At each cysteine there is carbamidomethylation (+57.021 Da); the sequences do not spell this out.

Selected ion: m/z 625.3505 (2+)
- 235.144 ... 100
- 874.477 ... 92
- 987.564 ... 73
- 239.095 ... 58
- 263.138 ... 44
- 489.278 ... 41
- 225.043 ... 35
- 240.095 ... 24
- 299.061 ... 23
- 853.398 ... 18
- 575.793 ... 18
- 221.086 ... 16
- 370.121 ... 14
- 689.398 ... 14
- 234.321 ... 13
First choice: YVIGQK(+72.02)GSGIR (possible, 40%)
Peaks accounted for:
mz,ion
489.278,y5+
689.398,y6+
874.477,y8+
987.564,y9+
263.138,b2+
235.144,a2+

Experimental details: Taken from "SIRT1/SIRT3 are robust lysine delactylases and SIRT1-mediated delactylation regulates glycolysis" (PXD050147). Sample source (organism): Homo sapiens. Conditions of this sample: strain: HepG2; material: cells; health: hepatoblastoma; genotype: wild type; extract: lysine lactylation peptide enrichment (pan anti-Kla). Digested with trypsin. MS instrument: Q Exactive HF | fragmentation: HCD.